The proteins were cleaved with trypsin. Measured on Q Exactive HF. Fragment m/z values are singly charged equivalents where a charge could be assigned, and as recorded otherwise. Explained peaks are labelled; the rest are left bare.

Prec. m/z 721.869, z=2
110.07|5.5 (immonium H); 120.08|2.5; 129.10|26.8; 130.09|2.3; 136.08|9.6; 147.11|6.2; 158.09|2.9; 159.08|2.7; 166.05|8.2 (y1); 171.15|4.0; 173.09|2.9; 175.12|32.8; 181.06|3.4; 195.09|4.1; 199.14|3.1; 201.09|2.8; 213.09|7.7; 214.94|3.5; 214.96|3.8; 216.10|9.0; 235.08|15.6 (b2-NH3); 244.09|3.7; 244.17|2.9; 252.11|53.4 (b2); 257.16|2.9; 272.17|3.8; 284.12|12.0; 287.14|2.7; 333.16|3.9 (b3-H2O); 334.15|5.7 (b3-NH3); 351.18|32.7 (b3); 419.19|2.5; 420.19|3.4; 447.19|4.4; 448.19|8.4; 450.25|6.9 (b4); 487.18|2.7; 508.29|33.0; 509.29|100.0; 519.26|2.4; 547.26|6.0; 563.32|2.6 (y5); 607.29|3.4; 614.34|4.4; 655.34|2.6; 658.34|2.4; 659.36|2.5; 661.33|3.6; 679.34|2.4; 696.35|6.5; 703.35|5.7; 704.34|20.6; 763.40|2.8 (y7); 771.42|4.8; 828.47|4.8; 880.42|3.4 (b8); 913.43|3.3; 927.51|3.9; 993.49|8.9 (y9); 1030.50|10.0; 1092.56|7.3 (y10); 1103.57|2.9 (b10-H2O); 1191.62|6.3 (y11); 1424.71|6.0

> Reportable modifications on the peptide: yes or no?
Yes, the following: oxidation on M13.

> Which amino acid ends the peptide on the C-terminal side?
Methionine [M].

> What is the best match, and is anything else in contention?
NHVVTEAEKLGVM[Oxidation]
Certainty: very high, 99%

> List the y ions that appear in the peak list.
y1, y5, y7, y9, y10 and y11.

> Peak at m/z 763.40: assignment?
It is y7 at m/z 763.40: the last 7 residues (AEKLGVM), charge 1+.

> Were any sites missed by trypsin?
missed=1; after K9.

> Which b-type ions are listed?
b2, b3, b4 and b8.